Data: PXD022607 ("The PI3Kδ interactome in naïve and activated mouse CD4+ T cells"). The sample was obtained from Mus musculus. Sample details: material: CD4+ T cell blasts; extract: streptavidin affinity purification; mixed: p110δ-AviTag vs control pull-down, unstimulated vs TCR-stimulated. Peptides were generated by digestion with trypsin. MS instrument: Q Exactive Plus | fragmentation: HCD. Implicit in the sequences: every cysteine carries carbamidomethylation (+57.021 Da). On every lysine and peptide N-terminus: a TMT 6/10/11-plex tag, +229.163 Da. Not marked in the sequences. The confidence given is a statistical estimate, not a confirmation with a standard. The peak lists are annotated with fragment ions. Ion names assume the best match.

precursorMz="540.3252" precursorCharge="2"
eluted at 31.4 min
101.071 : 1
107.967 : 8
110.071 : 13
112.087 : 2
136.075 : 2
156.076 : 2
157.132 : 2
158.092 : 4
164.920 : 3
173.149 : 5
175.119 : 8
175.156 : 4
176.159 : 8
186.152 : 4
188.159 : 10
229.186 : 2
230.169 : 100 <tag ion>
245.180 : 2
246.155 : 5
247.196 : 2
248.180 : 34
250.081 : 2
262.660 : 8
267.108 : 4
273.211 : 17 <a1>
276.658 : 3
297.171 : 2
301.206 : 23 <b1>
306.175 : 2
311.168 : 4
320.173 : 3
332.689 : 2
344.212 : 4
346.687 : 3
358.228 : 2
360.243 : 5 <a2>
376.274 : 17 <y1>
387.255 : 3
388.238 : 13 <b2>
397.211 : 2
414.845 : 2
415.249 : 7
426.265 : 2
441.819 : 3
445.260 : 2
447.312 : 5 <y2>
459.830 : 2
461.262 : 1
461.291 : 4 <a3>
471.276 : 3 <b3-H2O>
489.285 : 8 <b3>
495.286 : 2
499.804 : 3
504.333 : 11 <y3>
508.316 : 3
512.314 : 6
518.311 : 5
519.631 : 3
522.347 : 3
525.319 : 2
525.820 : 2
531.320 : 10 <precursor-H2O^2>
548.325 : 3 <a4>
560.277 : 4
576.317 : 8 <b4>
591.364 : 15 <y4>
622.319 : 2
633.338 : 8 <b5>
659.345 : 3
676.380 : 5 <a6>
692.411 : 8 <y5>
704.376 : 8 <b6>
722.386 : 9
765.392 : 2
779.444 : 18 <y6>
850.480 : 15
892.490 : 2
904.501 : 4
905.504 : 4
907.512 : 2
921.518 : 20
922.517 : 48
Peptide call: ASTSGAK, secure
PTMs: only the fixed ones
Chemical formula: C40[13C]8H84N10[15N]2O15
Theoretical neutral mass: 1078.6388 Da
Precursor error: -2.7 ppm
Intensity explained: 47%
Bond coverage: 6 of 6
Observed mass: 1078.636 Da